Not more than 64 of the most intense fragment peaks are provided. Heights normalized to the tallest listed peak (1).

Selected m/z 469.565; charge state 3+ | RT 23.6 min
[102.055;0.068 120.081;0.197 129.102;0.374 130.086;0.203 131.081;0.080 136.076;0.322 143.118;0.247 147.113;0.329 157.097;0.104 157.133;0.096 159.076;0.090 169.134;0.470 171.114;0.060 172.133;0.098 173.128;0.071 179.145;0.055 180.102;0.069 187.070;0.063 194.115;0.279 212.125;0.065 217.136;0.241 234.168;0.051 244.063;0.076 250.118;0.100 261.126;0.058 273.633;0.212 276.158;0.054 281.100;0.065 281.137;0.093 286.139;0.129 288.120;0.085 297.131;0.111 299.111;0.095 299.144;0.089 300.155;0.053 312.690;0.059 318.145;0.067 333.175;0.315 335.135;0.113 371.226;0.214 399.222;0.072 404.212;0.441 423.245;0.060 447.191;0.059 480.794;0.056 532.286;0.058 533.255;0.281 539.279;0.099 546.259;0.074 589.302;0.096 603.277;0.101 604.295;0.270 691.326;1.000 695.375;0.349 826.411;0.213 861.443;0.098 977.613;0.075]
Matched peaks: 102.055 -> immonium E; 129.102 -> a2+; 130.086 -> y1-NH3+; 131.081 -> internal-SA-CO; 143.118 -> internal-GI-CO; 147.113 -> y1+; 157.097 -> b2+; 159.076 -> internal-SA; 171.114 -> internal-GI; 187.070 -> internal-GE; 261.126 -> internal-IM(+15.99); 276.158 -> y2+; 286.139 -> b3+; 288.120 -> internal-SAE; 300.155 -> internal-GEI; 318.145 -> internal-IM(+15.99)G; 333.175 -> y3+; 371.226 -> a4+; 399.222 -> b4+; 404.212 -> y4+; 447.191 -> internal-GEIM(+15.99); 533.255 -> y5+; 539.279 -> b6-CH4SO+; 546.259 -> b5+; 603.277 -> b6+; 604.295 -> y6+; 691.326 -> y7+; 861.443 -> y9+
Top hit: VGEIM(+15.99)GISAEAGEK [99%]
Mods: oxidation on M5; Elemental formula: C58H99N15O23S; Monoisotopic mass: 1405.6759 Da; Intensity explained: 56%; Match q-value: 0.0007; From protein: Ion-translocating oxidoreductase complex subunit B (rnfB, Q18B01); Residues: 86-99; Residues the ladder does not order: V1-G2

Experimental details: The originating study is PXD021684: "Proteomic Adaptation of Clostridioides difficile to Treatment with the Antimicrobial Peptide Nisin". The sample analysed here came from Clostridioides difficile 630. The digestion used trypsin. Fragment ions were generated by HCD.